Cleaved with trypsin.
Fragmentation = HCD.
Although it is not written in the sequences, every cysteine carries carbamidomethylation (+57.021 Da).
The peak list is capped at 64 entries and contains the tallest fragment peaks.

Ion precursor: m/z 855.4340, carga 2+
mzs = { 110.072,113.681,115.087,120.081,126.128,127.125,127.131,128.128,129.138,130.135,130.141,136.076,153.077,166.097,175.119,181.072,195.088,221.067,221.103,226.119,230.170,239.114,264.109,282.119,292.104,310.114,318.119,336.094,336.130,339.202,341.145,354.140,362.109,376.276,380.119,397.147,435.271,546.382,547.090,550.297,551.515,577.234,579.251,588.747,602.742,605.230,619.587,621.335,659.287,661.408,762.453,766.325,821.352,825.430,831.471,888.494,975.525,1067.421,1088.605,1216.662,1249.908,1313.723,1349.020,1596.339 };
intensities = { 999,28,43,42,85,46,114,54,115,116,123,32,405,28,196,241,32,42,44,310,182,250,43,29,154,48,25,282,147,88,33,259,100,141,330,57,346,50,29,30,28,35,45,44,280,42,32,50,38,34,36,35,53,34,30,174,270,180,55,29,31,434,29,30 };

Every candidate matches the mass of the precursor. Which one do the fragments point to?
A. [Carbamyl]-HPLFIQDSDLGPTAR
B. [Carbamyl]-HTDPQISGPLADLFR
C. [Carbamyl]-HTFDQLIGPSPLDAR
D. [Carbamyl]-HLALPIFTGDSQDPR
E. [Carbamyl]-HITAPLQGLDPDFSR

[Carbamyl]-HTDPQISGPLADLFR, option B.

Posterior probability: 99%
Peak annotations: y1+ +R at 175.119, y3+ +LF at 435.271, y4+ +D at 550.297, y5+ +A at 621.335, y7+ +PL at 831.471, y8+ +G at 888.494, y9+ +S at 975.525, y10+ +I at 1088.605, y11+ +Q at 1216.662, y12+ +P at 1313.723, b1+ +[Carbamyl]-H at 181.072, b2+ +T at 282.119, b3+ +D at 397.147, b2-H2O+ at 264.109, b5-NH3+ at 605.230, a1+ at 153.077, internal PQ at 226.119, internal PQI at 339.202, internal DPQ at 341.145, imm. H at 110.072, imm. F at 120.081